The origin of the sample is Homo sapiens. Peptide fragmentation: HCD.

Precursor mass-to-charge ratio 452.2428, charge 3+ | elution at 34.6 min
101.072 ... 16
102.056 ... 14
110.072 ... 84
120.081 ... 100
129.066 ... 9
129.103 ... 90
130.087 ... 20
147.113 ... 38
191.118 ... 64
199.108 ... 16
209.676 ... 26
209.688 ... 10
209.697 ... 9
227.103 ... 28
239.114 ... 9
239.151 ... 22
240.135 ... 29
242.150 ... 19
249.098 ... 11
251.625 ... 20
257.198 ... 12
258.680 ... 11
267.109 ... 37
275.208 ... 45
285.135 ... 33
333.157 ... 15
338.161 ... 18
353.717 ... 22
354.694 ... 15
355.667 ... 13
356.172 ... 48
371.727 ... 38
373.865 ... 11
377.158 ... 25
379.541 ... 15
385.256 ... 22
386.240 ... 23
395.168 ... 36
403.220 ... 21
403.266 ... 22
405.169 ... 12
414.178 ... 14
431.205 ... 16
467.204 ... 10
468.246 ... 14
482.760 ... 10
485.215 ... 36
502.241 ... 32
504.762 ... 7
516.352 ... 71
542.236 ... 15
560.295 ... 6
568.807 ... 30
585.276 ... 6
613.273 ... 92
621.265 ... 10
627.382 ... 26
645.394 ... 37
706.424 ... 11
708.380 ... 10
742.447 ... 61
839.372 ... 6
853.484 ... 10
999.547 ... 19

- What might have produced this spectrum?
  AFHEQPELQKK
Estimated confidence: confident, 99%
Other contenders: n/a

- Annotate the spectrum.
  101.072,Q immonium
102.056,E immonium
110.072,H immonium
120.081,F immonium
129.103,y1-H2O
130.087,y1-NH3
147.113,y1
191.118,a2
199.108,internal PE-CO
227.103,internal PE
239.114,internal HE-CO
242.150,internal LQ
249.098,internal HE-H2O
257.198,y2-H2O
258.680,y4^2
267.109,internal HE
275.208,y2
285.135,internal FH
338.161,b3-H2O
355.667,b6^2
356.172,b3
371.727,y6^2
377.158,internal HEQ-H2O
379.541,y9^3
385.256,y3-H2O
386.240,y3-NH3
395.168,internal HEQ
403.266,y3
414.178,internal FHE
467.204,b4-H2O
468.246,internal QPEL
485.215,b4
516.352,y4
542.236,internal FHEQ
560.295,y9-NH3^2
568.807,y9^2
585.276,a5
613.273,b5
627.382,y5-H2O
645.394,y5
742.447,y6
839.372,b7
853.484,y7-NH3
999.547,y8